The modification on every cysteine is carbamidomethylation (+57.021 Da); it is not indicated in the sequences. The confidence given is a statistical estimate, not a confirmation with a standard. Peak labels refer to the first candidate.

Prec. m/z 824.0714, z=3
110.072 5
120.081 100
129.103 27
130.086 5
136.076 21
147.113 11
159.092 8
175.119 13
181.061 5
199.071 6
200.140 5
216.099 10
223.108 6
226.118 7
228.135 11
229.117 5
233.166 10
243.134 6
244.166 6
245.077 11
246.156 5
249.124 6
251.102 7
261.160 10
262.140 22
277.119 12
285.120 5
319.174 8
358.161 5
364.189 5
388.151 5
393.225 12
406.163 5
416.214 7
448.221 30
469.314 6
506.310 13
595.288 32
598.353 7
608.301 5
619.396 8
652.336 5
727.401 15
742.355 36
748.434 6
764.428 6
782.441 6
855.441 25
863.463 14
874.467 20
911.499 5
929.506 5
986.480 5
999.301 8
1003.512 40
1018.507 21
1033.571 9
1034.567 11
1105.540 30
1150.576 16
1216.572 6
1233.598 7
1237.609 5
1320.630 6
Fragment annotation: 147.113 -> y1, 262.140 -> y2, 448.221 -> y3, 595.288 -> y4, 742.355 -> y5, 855.441 -> y6, 1018.507 -> y7, 1105.540 -> y8, 1233.598 -> y9, 1320.630 -> y10, 469.314 -> b4, 598.353 -> b5, 727.401 -> b6, 874.467 -> b7, 1003.512 -> b8, 1150.576 -> b9, 1237.609 -> b10, 129.103 -> y1-H2O, 130.086 -> y1-NH3, 216.099 -> y3-NH3²⁺, 1216.572 -> y9-NH3, 608.301 -> y9-H2O²⁺, 986.480 -> b8-NH3, 200.140 -> internal LN-CO, 223.108 -> internal SY-CO, 228.135 -> internal LN, 233.166 -> internal LF-CO, 243.134 -> internal IE, 249.124 -> internal EF-CO, 251.102 -> internal SY, 261.160 -> internal LF, 277.119 -> internal EF, 364.189 -> internal SYL, 388.151 -> internal EEF-H2O, 406.163 -> internal EEF, 120.081 -> F immonium, 136.076 -> Y immonium, 159.092 -> W immonium
Interpretation: KLNIEEFEFSQSYLFFWDK - 99%
Formula: C120H164N24O33; Error: +1.3 ppm; Explained intensity: 75%; Protein's organism: Homo sapiens; Neutral mass: 2469.192 Da; Stretches of unproven order: K1-I4

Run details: The sample was obtained from Homo sapiens. Proteins were digested with trypsin. Precursors were fragmented using HCD.